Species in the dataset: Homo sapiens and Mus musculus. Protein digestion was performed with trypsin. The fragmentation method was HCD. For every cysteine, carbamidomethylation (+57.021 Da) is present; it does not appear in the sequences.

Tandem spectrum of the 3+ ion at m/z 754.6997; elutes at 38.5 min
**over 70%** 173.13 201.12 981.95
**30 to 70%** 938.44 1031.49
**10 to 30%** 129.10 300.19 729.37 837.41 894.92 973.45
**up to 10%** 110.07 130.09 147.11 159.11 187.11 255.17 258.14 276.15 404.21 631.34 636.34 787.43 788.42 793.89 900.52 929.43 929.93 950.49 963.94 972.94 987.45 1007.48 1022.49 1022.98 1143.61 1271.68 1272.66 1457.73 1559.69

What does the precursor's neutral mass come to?
Subtract 1.00728 from the m/z and multiply the result by 3: 2261.077 Da.

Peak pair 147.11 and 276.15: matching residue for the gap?
Subtraction gives 129.04, which matches the residue mass of glutamate (E) (129.04).

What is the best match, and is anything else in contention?
1) SLVSSDSEGEQNELRNLQEK 99%

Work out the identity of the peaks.
ion	m/z
y1	147.11
y2	276.15
y3	404.21
y5	631.34
y7	900.52
y9	1143.61
y10	1271.68
y10^2	636.34
y12	1457.73
y12^2	729.37
y13^2	793.89
y14^2	837.41
y15^2	894.92
y16^2	938.44
y17^2	981.95
y18^2	1031.49
b2	201.12
b3	300.19
y1-H2O	129.10
y1-NH3	130.09
y2-H2O	258.14
y16-H2O^2	929.43
y17-H2O^2	972.94
y17-NH3^2	973.45
y18-H2O^2	1022.49
a2	173.13
internal VS-CO	159.11
internal VS	187.11
y18-H2O^2 M+1	1022.98

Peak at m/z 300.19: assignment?
The peak at m/z 300.19 comes from b3, that is, the first 3 residues (SLV), charge 1+.